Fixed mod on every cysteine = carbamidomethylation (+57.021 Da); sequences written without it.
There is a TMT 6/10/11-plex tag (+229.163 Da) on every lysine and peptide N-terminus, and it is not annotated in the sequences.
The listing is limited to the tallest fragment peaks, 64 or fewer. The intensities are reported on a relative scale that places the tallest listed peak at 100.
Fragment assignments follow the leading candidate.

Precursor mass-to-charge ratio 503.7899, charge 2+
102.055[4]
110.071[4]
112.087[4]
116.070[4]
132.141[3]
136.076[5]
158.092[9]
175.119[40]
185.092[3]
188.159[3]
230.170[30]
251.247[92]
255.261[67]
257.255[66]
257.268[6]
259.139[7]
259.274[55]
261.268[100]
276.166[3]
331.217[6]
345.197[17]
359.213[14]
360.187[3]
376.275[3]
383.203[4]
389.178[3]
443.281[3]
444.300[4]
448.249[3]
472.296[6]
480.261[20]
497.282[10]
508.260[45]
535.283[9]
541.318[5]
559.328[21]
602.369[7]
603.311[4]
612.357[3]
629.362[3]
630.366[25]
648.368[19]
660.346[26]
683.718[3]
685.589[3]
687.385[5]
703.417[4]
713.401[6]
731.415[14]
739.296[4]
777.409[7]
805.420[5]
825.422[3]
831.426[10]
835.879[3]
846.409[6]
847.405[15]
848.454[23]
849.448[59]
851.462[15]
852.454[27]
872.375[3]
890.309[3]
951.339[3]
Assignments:
175.119  y1 +R
276.166  y2 +T
448.249  y4 +AT
535.283  y5 +S
648.368  y6 +I
359.213  b1 +E
472.296  b2 +I
559.328  b3 +S
630.366  b4 +A
731.415  b5 +T
158.092  y1-NH3
259.139  y2-NH3
360.187  y3-NH3
541.318  b3-H2O
612.357  b4-H2O
713.401  b5-H2O
331.217  a1
444.300  a2
602.369  a4
703.417  a5
102.055  imm E
112.087  imm R-NH3
230.170  intact tag
Rank 1: EISATTR
Chance of being right: 0.99
Modifications: only the fixed ones | Elemental formula: C39[13C]4H76N11[15N]O15 | Theoretical neutral mass: 1005.5658 Da | Share of listed intensity explained: 25% | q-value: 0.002 | Stretches of unproven order: none

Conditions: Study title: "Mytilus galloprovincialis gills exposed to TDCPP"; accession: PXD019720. Sample species: Mytilus galloprovincialis. Sample details: run type: fraction series; material: gills; mixed conditions: control, solvent control (acetone) and TDCPP 10 µg/L at 7 and 28 days; extract: high pH reversed-phase peptide fraction; fraction: fraction 2. Cleaved with trypsin. Acquisition instrument: LTQ Orbitrap Elite.